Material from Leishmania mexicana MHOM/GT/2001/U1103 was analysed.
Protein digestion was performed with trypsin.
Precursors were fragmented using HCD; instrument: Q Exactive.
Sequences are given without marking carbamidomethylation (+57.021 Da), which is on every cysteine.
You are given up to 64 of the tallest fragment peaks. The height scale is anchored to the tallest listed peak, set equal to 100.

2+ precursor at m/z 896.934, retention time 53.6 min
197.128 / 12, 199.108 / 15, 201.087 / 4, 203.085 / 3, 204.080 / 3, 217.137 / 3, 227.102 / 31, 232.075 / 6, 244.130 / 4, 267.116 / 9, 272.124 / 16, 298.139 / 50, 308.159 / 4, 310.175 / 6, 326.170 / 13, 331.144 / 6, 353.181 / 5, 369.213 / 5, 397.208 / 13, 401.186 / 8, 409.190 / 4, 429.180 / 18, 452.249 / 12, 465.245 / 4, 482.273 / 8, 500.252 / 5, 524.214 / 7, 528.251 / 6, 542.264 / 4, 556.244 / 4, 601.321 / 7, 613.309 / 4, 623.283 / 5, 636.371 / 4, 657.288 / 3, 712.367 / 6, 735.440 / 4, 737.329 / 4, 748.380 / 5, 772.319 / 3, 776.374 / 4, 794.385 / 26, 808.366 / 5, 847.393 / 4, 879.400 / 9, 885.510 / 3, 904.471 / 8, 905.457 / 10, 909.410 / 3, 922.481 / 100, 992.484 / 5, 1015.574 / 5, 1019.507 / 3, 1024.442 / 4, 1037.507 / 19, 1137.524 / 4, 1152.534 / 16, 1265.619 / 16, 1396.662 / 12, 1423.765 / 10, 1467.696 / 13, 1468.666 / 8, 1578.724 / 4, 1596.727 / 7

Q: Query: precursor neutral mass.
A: Multiplying (m/z − 1.00728) by 2 gives a neutral mass of 1791.853 Da.

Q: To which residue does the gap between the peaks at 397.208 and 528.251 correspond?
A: The distance between the peaks is 131.043, which fits the residue mass of methionine (M), 131.040.

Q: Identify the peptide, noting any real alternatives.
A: VPEAMIDDPIRDMYK
Certainty: 99%
Other candidates: none

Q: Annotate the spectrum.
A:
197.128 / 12 b2, 199.108 / 15 int(PE-CO), 201.087 / 4 int(EA), 203.085 / 3 int(AM), 204.080 / 3 none, 217.137 / 3 none, 227.102 / 31 int(PE), 232.075 / 6 none, 244.130 / 4 none, 267.116 / 9 none, 272.124 / 16 none, 298.139 / 50 int(PEA), 308.159 / 4 b3-H2O, 310.175 / 6 y2, 326.170 / 13 b3, 331.144 / 6 none, 353.181 / 5 none, 369.213 / 5 a4, 397.208 / 13 b4, 401.186 / 8 none, 409.190 / 4 none, 429.180 / 18 int(PEAM), 452.249 / 12 none, 465.245 / 4 none, 482.273 / 8 int(DPIR), 500.252 / 5 a5, 524.214 / 7 none, 528.251 / 6 b5, 542.264 / 4 int(PEAMI), 556.244 / 4 y4, 601.321 / 7 none, 613.309 / 4 int(PIRDM), 623.283 / 5 none, 636.371 / 4 none, 657.288 / 3 int(PEAMID), 712.367 / 6 none, 735.440 / 4 none, 737.329 / 4 none, 748.380 / 5 none, 772.319 / 3 none, 776.374 / 4 int(PIRDMY), 794.385 / 26 none, 808.366 / 5 none, 847.393 / 4 y14²⁺, 879.400 / 9 none, 885.510 / 3 none, 904.471 / 8 y7-H2O, 905.457 / 10 y7-NH3, 909.410 / 3 none, 922.481 / 100 y7, 992.484 / 5 none, 1015.574 / 5 none, 1019.507 / 3 none, 1024.442 / 4 none, 1037.507 / 19 y8, 1137.524 / 4 none, 1152.534 / 16 y9, 1265.619 / 16 y10, 1396.662 / 12 y11, 1423.765 / 10 none, 1467.696 / 13 y12, 1468.666 / 8 none, 1578.724 / 4 y13-H2O, 1596.727 / 7 y13

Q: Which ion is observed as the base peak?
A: The ion at m/z 922.481 is y7, corresponding to the last 7 residues (PIRDMYK), charge 1+.

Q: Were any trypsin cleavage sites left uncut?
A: Cleavage was missed after R11, for a total of 1.

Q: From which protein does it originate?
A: P27 protein (LMXM_32_1070, E9B3U1), residues 166 to 180.

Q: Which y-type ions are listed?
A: y2, y4, y7, y8, y9, y10, y11, y12, y13 and y14.